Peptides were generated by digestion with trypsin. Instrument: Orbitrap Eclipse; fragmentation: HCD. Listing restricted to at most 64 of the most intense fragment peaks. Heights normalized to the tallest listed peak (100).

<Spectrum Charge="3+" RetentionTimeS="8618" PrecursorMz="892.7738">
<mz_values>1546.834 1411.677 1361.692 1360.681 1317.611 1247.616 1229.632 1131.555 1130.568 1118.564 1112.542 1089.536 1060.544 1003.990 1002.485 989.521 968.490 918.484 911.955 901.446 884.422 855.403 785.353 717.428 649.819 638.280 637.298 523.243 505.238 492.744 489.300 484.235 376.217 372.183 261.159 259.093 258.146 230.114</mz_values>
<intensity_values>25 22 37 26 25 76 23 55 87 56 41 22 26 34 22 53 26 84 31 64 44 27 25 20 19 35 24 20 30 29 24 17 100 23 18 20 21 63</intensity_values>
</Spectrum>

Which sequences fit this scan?
QPNSLDFVTQWLEEASNDLLTQK - 0.99

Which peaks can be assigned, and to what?
y3 (376.217), y8 (918.484), y11 (1247.616), b8 (901.446), internal TQ (230.114), y10 (1118.564), y9 (989.521), b10-H2O (1112.542), y12 iso1 (1361.692), b6-NH3 (638.280), y12 (1360.681), b6-H2O (637.298), y4 (489.300), b9 (1002.485), y2-NH3 (258.146), internal EE (259.093), b5-NH3 (523.243)

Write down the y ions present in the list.
y3, y4, y8, y9, y10, y11 and y12.

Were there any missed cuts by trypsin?
Missed sites: 0.